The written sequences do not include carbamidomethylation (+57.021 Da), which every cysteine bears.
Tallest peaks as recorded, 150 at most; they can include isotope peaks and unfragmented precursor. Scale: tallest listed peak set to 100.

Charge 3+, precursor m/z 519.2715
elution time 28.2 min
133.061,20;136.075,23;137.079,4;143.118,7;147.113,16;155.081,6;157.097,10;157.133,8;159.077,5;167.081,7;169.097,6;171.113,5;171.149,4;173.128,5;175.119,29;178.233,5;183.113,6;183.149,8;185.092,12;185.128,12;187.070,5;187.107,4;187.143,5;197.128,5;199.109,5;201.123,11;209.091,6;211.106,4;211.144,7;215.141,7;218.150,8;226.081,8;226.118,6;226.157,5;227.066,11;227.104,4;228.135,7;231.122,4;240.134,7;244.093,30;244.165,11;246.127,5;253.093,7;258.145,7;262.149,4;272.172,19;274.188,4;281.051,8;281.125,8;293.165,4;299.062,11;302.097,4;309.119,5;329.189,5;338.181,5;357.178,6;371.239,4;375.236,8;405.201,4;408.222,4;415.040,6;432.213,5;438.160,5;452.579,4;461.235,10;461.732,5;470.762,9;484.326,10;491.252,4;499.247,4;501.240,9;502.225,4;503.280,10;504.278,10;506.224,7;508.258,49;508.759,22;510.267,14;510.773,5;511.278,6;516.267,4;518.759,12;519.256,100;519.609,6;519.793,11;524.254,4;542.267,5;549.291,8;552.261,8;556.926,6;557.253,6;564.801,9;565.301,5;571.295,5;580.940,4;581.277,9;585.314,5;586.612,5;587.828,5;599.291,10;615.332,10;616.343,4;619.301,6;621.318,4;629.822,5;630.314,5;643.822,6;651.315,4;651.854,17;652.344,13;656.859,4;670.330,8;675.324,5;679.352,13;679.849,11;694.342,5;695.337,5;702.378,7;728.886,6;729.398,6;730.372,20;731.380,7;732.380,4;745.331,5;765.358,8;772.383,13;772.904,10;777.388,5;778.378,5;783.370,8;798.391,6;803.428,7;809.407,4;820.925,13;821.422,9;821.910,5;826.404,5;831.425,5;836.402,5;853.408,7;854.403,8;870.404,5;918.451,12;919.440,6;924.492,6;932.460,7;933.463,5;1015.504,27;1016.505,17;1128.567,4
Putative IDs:
* DQLALPSESNEKPK [0.99]
Modifications: none | Molecular formula: C66H110N18O25 | Precursor error: +2.4 ppm | Bond coverage: 9 of 13 | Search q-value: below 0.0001 | Source protein: Kinase non-catalytic C-lobe domain-containing protein 1 (Kndc1, Q0KK55) | Residues: 703-716 | Organism: Mus musculus | Precursor neutral mass: 1554.793 Da
Labelled peaks: y1 147.113, b2-18 226.081, y2-18 226.157, b2-17 227.066, b2 244.093, y2 244.165, b3 357.178, y9-18^2 499.247, y9^2 508.258, y9^2 iso1 508.759, y10^2 564.801, y10^2 iso1 565.301, b6-17 621.318, y12^2 656.859, y6 702.378, y7 831.425, y8 918.451, y9 1015.504, y9 iso1 1016.505

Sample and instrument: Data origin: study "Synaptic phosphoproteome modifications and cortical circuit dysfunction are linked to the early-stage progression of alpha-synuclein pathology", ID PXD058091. The sample under study is from Mus musculus. Sample details: strain: C57; material: sensorimotor cortex homogenate; treatment: alpha-synuclein preformed fibrils; time: 3 months post-injection; extract: phosphopeptide enrichment (PolyMAC). Digest: trypsin. Acquisition: HCD on Orbitrap Fusion Lumos.